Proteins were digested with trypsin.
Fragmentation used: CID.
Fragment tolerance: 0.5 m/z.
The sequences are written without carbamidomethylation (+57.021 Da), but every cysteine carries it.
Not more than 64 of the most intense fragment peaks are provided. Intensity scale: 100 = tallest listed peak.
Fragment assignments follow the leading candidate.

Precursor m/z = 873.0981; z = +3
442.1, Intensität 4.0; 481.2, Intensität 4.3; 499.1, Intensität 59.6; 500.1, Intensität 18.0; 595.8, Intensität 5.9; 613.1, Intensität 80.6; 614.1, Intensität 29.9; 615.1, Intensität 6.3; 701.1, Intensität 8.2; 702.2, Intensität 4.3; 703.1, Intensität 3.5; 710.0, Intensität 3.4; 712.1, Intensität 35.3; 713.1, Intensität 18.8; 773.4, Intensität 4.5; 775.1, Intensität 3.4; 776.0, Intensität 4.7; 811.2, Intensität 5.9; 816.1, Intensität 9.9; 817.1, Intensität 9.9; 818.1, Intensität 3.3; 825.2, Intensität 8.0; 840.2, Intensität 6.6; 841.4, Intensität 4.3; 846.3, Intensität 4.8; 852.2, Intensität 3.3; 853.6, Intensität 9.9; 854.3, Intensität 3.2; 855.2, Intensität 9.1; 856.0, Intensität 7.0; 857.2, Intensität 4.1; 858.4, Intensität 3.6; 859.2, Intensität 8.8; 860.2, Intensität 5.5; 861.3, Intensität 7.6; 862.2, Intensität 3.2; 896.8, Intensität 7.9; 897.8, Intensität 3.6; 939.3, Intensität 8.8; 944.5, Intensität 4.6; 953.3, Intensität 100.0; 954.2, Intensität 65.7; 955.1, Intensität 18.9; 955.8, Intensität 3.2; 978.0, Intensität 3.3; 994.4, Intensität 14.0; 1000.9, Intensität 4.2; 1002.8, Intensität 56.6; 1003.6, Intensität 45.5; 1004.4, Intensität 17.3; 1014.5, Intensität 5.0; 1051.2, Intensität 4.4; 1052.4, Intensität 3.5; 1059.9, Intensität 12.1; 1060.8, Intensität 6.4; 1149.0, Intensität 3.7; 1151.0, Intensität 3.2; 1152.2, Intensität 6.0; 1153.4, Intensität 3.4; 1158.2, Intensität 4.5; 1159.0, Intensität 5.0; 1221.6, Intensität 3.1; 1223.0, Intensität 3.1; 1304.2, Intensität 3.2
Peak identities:
mz,ion
499.1,y4
613.1,y5
712.1,y6
825.2,y7
939.3,y8
442.1,b5
701.1,b7
816.1,b8
775.1,b15++
896.8,b17++
953.3,b18++
1002.8,b19++
1059.9,b20++
994.4,b19-NH3++ or b19-H2O++
500.1,y4 13C
614.1,y5 13C
702.2,b7 13C
713.1,y6 13C
Best hit: LGSALMQDPSMSSMLENLVNPVQR
Conf.: probable
Alternatives: nothing close
Molecular formula: C109H185N31O37S3 | Theoretical neutral mass: 2616.2710 Da | Mass error: +0.6 ppm | Bonds covered: 9 of 23 | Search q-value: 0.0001 | Measured neutral mass: 2616.272 Da | Order not shown by the fragments: L1-L5, M6-Q7, P9-L15, P21-R24